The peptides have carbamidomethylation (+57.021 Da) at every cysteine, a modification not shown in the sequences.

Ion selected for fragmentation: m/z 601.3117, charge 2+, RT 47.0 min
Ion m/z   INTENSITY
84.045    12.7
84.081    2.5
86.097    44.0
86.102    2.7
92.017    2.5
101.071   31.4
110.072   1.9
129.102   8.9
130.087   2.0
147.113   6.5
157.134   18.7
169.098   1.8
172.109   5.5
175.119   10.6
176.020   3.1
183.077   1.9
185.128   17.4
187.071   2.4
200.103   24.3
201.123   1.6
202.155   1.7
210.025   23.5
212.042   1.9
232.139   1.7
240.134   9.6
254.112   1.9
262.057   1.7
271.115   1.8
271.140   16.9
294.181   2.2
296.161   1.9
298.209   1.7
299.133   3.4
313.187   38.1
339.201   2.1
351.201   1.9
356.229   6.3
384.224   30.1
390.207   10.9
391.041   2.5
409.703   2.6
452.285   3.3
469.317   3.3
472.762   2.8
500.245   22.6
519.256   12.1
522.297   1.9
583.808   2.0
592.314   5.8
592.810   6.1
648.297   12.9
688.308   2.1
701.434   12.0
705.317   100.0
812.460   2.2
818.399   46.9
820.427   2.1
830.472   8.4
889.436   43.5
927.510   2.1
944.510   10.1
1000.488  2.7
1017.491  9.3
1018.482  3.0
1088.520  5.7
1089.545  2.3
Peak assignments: 175.119 y1 +R | 232.139 y2 +G | 390.207 y4 +SA | 519.256 y5 +E | 648.297 y6 +E | 705.317 y7 +G | 818.399 y8 +I | 409.703 y8^2+ | 889.436 y9 +A | 1017.491 y10 +Q | 1088.520 y11 +A | 185.128 b2 +IA | 313.187 b3 +Q | 384.224 b4 +A | 500.245 y10-18^2+ | 296.161 b3-17 | 157.134 a2 | 356.229 a4 | 592.314 precursor-18^2+ | 172.109 internal-AQ-28 | 187.071 internal-GE | 200.103 internal-AQ | 271.140 internal-AQA | 84.045 imm(E-18) | 86.097 imm(L/I) | 101.071 imm(Q) | 592.810 precursor-18^2+ isotope
Top candidate: IAQAIGEESAGR (99%)
Bonds covered: 10 of 11
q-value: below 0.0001
Organism: Pseudomonas aeruginosa
Observed mass: 1200.609 Da
Order taken from the database: S9-A10

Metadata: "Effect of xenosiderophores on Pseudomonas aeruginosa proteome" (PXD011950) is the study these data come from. Taxonomy: Pseudomonas aeruginosa PAO1. Experimental condition: strain: PAO1; material: cell lysate; medium: iron-starvation medium. The digest was prepared with trypsin. Acquisition instrument: Q Exactive.